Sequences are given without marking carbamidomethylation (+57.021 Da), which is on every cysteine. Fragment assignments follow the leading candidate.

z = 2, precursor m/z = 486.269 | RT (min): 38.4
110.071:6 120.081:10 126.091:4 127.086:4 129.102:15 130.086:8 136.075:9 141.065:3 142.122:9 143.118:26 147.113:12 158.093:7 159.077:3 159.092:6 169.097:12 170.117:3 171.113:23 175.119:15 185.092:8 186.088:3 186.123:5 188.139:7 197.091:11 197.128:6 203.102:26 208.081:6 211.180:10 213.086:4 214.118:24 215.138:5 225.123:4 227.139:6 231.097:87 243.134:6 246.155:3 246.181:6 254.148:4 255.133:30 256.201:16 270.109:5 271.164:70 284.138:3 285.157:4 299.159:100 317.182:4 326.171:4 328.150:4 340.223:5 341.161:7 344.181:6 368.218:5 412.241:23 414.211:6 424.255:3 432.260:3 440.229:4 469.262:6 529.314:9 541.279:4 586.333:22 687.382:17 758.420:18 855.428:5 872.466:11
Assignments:
| m/z | ion |
|---|---|
| 147.11 | y1 |
| 246.18 | y2 |
| 432.26 | y3 |
| 529.31 | y4 |
| 586.33 | y5 |
| 687.38 | y6 |
| 758.42 | y7 |
| 872.47 | y8 |
| 214.12 | b2 |
| 285.16 | b3 |
| 129.10 | y1-H2O |
| 130.09 | y1-NH3 |
| 855.43 | y8-NH3 |
| 197.09 | b2-NH3 |
| 186.12 | a2 |
| 341.16 | internal GPW |
| 440.23 | internal GPWV |
| 159.09 | imm W |
Match: VNATGPWVK, probability 0.99
Theoretical neutral mass: 970.5236 Da; Neutral mass: 970.523 Da; Termini: one end was not made by the enzyme; Residues the ladder does not order: none

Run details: Proteins were cut into peptides with trypsin. Instrument and fragmentation method: Q Exactive, HCD.